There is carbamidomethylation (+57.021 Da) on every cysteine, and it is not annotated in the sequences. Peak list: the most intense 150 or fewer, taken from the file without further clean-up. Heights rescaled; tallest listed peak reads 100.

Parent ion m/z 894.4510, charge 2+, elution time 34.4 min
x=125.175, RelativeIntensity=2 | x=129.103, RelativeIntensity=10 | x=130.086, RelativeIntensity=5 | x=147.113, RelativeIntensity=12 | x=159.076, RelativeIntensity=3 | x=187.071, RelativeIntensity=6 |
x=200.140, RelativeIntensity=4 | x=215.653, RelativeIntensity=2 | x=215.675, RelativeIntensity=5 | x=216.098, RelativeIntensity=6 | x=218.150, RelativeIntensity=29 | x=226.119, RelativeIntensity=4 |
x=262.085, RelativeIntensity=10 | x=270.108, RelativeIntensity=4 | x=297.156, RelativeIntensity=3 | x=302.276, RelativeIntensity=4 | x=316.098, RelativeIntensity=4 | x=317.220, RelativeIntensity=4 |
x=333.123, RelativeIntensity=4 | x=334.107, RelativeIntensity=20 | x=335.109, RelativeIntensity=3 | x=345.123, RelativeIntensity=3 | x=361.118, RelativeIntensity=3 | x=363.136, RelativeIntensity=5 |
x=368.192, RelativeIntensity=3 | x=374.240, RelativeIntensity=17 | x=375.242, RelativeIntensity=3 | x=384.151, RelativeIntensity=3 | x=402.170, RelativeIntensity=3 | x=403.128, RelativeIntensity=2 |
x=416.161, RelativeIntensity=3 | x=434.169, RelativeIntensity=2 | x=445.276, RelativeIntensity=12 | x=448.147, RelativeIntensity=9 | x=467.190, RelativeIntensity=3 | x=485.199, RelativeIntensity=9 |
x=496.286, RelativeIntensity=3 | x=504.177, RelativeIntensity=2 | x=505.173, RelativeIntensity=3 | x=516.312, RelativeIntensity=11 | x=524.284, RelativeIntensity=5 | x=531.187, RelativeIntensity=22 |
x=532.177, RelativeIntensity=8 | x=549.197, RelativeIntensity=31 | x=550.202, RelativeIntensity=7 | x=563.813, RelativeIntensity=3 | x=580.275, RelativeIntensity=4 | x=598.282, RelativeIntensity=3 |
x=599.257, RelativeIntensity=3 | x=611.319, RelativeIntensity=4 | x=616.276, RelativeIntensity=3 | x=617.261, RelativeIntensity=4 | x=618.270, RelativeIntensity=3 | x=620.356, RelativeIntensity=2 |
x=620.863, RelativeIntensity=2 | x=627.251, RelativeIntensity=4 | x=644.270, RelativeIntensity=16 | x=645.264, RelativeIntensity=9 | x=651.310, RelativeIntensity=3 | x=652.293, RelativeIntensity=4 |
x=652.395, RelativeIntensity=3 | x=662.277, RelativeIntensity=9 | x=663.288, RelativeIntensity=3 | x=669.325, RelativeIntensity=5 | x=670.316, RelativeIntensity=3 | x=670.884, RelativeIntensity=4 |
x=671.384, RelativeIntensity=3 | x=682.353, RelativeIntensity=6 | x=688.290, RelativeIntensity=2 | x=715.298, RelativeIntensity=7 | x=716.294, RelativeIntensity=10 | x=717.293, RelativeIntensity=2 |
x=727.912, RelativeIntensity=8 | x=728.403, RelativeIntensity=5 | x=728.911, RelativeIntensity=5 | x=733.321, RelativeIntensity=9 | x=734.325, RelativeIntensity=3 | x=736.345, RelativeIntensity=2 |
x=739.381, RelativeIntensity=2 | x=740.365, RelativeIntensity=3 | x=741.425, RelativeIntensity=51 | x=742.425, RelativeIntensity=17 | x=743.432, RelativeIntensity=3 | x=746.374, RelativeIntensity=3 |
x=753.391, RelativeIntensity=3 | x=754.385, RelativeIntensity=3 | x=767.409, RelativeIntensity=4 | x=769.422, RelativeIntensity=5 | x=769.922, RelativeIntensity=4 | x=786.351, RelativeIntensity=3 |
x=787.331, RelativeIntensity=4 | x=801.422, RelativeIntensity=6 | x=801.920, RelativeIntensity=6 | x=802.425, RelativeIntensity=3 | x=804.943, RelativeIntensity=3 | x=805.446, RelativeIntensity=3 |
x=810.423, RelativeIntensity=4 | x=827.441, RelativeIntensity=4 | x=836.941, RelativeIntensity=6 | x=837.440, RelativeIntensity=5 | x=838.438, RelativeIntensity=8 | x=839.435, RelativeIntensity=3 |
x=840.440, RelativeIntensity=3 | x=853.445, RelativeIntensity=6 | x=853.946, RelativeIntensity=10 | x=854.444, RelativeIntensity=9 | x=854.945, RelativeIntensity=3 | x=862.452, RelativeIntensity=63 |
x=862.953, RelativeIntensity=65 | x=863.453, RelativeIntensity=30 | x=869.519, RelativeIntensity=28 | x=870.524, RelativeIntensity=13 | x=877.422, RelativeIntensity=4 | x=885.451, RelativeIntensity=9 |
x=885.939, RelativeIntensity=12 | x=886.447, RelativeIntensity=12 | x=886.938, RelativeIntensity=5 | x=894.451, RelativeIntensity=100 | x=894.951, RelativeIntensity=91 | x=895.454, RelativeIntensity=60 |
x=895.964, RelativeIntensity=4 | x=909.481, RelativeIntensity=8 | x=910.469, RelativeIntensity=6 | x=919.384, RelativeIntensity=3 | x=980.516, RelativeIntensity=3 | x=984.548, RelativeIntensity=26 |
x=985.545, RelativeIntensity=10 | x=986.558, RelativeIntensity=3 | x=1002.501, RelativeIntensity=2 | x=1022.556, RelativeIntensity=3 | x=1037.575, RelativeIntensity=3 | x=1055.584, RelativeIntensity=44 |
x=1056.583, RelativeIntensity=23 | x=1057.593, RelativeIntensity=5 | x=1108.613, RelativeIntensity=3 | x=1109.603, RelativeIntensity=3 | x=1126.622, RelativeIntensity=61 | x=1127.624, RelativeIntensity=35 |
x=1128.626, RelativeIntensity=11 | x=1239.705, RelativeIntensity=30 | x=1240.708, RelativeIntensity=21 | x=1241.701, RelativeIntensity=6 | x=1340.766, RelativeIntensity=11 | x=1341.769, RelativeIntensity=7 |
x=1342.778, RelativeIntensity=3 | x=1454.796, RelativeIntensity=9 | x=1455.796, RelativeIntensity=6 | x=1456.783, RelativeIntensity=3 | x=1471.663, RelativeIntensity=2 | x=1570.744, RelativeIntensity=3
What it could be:
#1 DAM(+15.99)NTLAADKPQAAGVAK	very strong
Modifications: oxidation on M3 | Elemental formula: C74H126N22O27S | Precursor error: -0.5 ppm | Explained intensity: 85% | Bonds covered: 16 of 17 | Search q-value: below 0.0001 | Neutral mass: 1786.887 Da
Peak identities:
129.103 → y1-H2O
130.086 → y1-NH3
147.113 → y1
159.076 → a2
187.071 → b2
200.140 → y2-H2O
216.098 → internal NT
218.150 → y2
226.119 → internal PQ
262.085 → internal M(+15.99)N
270.108 → b3-CH4SO
297.156 → internal PQA
316.098 → b3-H2O
317.220 → y3
333.123 → internal AM(+15.99)N
334.107 → b3
335.109 → b3 iso1
345.123 → internal M(+15.99)NT-H2O
363.136 → internal M(+15.99)NT
368.192 → internal PQAA
374.240 → y4
375.242 → y4 iso1
384.151 → b4-CH4SO
434.169 → internal AM(+15.99)NT
445.276 → y5
448.147 → b4
485.199 → b5-CH4SO
516.312 → y6
524.284 → internal PQAAGV
531.187 → b5-H2O
532.177 → b5-NH3
549.197 → b5
550.202 → b5 iso1
563.813 → y12^2
598.282 → b6-CH4SO
620.356 → y13^2
620.863 → y13^2 iso1
644.270 → b6-H2O
662.277 → b6
670.884 → y14^2
671.384 → y14^2 iso1
716.294 → b7-NH3
717.293 → b7-NH3 iso1
733.321 → b7
734.325 → b7 iso1
736.345 → b15^2
741.425 → y8
742.425 → y8 iso1
743.432 → y8 iso2
769.422 → y16-CH4SO^2
769.922 → y16-CH4SO^2 iso1
786.351 → b8-H2O
787.331 → b8-NH3
801.422 → y16^2
801.920 → y16^2 iso1
802.425 → y16^2 iso2
804.943 → y17-CH4SO^2
805.446 → y17-CH4SO^2 iso1
836.941 → y17^2
837.440 → y17^2 iso1
862.452 → parent-CH4SO^2
862.953 → parent-CH4SO^2 iso1
863.453 → parent-CH4SO^2 iso2
869.519 → y9
870.524 → y9 iso1
885.451 → parent-H2O^2
885.939 → parent-NH3^2
886.447 → parent-NH3^2 iso1
894.451 → parent^2
894.951 → parent^2 iso1
895.454 → parent^2 iso2
895.964 → parent^2 iso3
919.384 → b9
984.548 → y10
985.545 → y10 iso1
1037.575 → y11-H2O
1055.584 → y11
1056.583 → y11 iso1
1057.593 → y11 iso2
1108.613 → y12-H2O
1126.622 → y12
1127.624 → y12 iso1
1128.626 → y12 iso2
1239.705 → y13
1240.708 → y13 iso1
1241.701 → y13 iso2
1340.766 → y14
1341.769 → y14 iso1
1342.778 → y14 iso2
1454.796 → y15
1455.796 → y15 iso1
1570.744 → b16

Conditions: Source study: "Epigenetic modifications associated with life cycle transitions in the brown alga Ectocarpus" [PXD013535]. The sample derives from Ectocarpus siliculosus. The proteins were cleaved with trypsin. Instrument: Q Exactive HF-X, HCD.